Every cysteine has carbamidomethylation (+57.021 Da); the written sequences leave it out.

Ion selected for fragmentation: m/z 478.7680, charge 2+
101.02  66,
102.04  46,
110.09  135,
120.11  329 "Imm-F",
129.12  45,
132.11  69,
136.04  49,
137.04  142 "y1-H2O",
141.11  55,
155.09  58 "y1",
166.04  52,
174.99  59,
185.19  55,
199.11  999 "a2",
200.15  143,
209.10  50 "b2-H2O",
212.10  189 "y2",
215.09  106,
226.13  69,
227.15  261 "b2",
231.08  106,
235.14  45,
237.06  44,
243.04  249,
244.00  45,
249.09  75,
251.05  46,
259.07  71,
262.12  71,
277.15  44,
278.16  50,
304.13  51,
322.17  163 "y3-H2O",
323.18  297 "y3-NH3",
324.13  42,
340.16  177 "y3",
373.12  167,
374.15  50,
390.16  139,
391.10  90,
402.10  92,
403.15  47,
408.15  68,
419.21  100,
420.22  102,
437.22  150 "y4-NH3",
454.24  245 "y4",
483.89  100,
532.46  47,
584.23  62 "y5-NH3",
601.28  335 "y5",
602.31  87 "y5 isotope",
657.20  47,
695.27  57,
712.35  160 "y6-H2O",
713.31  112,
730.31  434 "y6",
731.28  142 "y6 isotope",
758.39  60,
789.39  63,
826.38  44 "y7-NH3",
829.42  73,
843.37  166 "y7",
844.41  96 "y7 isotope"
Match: LLEFNQGK(+8)
Conf.: confident, 99%
Mods: a heavy SILAC label on K8
Matched intensity: 58%
From protein: Glycine--tRNA ligase (GARS1, P41250)
Measured neutral mass: 955.521 Da
Order not fixed by the main ion series: none

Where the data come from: The sample was prepared from Homo sapiens. The mass spectrometer used for acquisition was Orbitrap Fusion. Fragments were measured at unit resolution, so match them within 0.5 m/z.